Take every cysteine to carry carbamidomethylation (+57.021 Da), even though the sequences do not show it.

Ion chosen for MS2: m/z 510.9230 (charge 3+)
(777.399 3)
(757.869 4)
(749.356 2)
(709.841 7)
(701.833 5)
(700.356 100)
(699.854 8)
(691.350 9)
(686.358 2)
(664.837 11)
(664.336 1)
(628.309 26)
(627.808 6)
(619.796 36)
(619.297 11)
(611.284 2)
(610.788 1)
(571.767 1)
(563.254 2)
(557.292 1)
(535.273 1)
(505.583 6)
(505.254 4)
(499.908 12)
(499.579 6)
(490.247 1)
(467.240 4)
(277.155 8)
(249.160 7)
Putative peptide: IYIKDENVHTNAN
ID confidence: moderate, 70%
Measured neutral mass: 1529.747 Da
Ion assignments:
ion	m/z
y11²⁺	627.808
b2	277.155
b11²⁺	664.336
b12²⁺	699.854
y11-NH3²⁺	619.297
b12-NH3²⁺	691.350
a2	249.160
parent-NH3³⁺	505.254

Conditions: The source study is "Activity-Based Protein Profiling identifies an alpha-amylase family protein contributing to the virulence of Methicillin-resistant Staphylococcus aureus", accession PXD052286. Sample organism: Staphylococcus aureus. The sample: strain: USA300 JE2; material: cells; medium: tryptic soy agar with 100 mM MgCl2; time: 24 h growth; extract: streptavidin enrichment of probe-labelled proteins. Enzymatic digestion was performed using trypsin. These are CID spectra acquired on LTQ Orbitrap.